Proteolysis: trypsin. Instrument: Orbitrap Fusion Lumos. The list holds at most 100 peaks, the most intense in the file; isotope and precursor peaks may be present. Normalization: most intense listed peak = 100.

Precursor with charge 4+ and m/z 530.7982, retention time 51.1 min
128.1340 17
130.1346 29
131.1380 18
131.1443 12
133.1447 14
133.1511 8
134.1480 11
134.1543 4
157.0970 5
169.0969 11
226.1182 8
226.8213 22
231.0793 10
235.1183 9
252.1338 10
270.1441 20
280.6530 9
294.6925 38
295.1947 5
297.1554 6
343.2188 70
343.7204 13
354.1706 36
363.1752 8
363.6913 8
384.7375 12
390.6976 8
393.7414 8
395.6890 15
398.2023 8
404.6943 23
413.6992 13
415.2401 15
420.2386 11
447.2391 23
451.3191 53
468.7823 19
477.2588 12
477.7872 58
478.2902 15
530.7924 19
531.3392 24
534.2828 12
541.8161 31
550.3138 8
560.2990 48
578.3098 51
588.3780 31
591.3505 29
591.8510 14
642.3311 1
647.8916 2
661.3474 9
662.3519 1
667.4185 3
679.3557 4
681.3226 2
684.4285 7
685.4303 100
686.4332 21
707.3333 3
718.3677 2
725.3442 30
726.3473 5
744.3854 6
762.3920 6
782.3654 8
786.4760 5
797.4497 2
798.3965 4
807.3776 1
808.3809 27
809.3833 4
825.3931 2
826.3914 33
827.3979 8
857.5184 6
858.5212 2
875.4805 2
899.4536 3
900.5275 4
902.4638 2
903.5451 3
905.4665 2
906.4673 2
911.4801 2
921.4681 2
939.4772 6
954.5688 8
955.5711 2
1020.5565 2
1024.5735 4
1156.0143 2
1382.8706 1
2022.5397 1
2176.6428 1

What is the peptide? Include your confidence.
[+304.2071]-DGTM[+15.9949]TLVGAPATPHK[+304.2071]
Reliability: 99%
Next best: none close

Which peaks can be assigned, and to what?
tag reporter: 128.13
tag reporter: 130.13
tag reporter: 131.14
tag reporter: 131.14
tag reporter: 133.14
tag reporter: 133.15
tag reporter: 134.15
tag reporter: 134.15
int. VG: 157.10
int. AP: 169.10
int. GAP: 226.12
int. PH: 235.12
int. PAT-H2O: 252.13
int. PAT: 270.14
y2++: 294.69
y2++ M+1: 295.19
int. GAPA: 297.16
y3++: 343.22
y3++ M+1: 343.72
y4-H2O++: 384.74
y4++: 393.74
b1: 420.24
y1: 451.32
y6-H2O++: 468.78
b2: 477.26
y6++: 477.79
y6++ M+1: 478.29
parent++++: 530.79
y8++: 541.82
a3: 550.31
b3-H2O: 560.30
b3: 578.31
y2: 588.38
y9++: 591.35
y9++ M+1: 591.85
y10++: 647.89
b4-CH4SO: 661.35
b4-CH4SO M+1: 662.35
y3-H2O: 667.42
y3: 685.43
y3 M+1: 686.43
b4-H2O: 707.33
b4: 725.34
b4 M+1: 726.35
b5-CH4SO: 762.39
y4: 786.48
a5: 798.40
b5-H2O: 808.38
b5-H2O M+1: 809.38
b5: 826.39
b5 M+1: 827.40
y5: 857.52
y5 M+1: 858.52
b6-CH4SO: 875.48
a6: 911.48
b6-H2O: 921.47
b6: 939.48
y6: 954.57
y6 M+1: 955.57

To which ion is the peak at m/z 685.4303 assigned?
m/z 685.4303, ion y3, the last 3 residues (PHK), charge 1+.

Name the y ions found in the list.
y1, y2, y3, y4, y5, y6, y8, y9 and y10.